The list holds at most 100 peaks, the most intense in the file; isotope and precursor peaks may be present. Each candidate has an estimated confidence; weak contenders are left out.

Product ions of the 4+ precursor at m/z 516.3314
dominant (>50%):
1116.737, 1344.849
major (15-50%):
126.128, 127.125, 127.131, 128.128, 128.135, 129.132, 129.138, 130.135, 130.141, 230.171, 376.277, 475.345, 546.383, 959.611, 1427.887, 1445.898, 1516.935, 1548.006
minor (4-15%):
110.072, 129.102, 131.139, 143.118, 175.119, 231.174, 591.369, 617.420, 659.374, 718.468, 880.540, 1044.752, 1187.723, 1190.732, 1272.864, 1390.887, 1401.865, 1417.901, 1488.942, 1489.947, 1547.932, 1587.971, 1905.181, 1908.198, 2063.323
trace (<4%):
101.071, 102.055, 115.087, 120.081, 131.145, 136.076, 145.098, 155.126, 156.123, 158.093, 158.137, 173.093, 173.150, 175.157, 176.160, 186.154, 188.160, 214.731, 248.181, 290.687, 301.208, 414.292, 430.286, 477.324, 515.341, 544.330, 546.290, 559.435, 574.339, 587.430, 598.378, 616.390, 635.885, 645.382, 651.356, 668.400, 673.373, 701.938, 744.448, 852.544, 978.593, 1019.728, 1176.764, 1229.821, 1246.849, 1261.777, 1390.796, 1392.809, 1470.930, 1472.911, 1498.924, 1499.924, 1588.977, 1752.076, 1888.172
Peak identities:
  126.128 reporter
  127.125 reporter
  127.131 reporter
  128.128 reporter
  128.135 reporter
  129.132 reporter
  129.138 reporter
  130.135 reporter
  130.141 reporter
  131.139 reporter
  131.145 reporter
  145.098 internal-TA-CO
  173.093 internal-TA
  230.171 intact tag
  231.174 intact tag M+1
  376.277 y1
  475.345 y2
  546.383 y3
  559.435 a1
  587.430 b1
  617.420 y4
  718.468 y5
  1116.737 b4
  1229.821 b5
  1344.849 b6
  1417.901 a7
  1427.887 b7-H2O
  1445.898 b7
  1488.942 a8
  1489.947 a8 M+1
  1498.924 b8-H2O
  1499.924 b8-H2O M+1
  1516.935 b8
  1587.971 b9
  1588.977 b9 M+1
First choice: [TMT6plex]-K[TMT6plex]K[TMT6plex]GDLDTAAVK[TMT6plex]
Confidence: 99%
Modifications: a TMT 6/10/11-plex tag on the N-terminus, a TMT 6/10/11-plex tag on K1, a TMT 6/10/11-plex tag on K2 and a TMT 6/10/11-plex tag on K11 | Molecular formula: C81[13C]16H168N18[15N]4O25 | Precursor error: -0.2 ppm | Intensity explained: 75% | Protein match: DNA topoisomerase 2-beta (TOP2B, Q02880) | Location: 1261-1271 | Species: Homo sapiens | Neutral mass: 2061.296 Da | Order taken from the database: K2-D4

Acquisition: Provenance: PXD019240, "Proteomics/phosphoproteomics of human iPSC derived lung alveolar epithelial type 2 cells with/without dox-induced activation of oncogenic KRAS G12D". In terms of species, the sample is from Homo sapiens. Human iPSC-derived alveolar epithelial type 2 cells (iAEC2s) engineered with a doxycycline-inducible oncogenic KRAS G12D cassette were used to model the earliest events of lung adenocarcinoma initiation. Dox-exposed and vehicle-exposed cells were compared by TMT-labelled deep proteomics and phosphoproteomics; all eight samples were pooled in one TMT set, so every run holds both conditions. Sample details: strain: iPSC line with NKX2-1 GFP and SFTPC tdTomato reporters; material: iPSC-derived alveolar epithelial type 2 cells; genotype: doxycycline-inducible KRAS G12D in AAVS1; extract: whole proteome; tmt mix: doxycycline vs vehicle. Proteolysis: trypsin. The instrument was Q Exactive HF-X. These are deconvoluted peaks, so an ion of higher charge, the precursor included, can appear at its 1+ m/z.